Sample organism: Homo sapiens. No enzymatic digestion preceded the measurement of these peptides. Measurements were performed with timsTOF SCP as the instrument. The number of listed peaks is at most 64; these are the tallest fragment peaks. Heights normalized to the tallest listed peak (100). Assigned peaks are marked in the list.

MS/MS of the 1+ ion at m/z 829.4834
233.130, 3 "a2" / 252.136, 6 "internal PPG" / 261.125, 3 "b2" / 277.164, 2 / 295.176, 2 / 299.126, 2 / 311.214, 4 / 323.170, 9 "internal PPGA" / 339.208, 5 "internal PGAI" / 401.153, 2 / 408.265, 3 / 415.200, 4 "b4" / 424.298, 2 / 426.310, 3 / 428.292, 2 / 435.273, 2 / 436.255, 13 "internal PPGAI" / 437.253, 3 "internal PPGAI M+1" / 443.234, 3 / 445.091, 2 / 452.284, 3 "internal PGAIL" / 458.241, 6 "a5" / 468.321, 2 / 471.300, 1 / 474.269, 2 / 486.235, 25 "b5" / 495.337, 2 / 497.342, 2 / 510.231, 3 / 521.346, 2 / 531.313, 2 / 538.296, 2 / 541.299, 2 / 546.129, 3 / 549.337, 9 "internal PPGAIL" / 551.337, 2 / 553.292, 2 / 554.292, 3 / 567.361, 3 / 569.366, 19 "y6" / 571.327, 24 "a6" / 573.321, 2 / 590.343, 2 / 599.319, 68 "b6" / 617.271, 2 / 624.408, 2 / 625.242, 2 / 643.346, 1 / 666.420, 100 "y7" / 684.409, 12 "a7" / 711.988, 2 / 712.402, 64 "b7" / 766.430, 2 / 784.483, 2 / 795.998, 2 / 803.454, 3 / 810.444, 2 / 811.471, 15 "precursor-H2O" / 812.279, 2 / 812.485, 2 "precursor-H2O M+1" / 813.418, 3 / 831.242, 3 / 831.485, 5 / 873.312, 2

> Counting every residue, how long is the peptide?
The peptide has 8 residues.

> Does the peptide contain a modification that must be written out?
No.

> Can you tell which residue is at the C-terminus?
That is valine (V).

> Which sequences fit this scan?
YPPGAILV
Confidence: very strong
Lower-ranked matches: n/a

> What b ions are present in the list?
b2, b4, b5, b6 and b7.

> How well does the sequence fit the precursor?
m/z (calc) = 829.4818; error = +1.9 ppm.

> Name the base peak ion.
m/z 666.420 is assigned as y7, that is, the last 7 residues (PPGAILV), charge 1+.

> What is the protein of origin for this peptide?
Putative ATP-dependent RNA helicase DHX57 (DHX57, Q6P158), residues 845 to 852.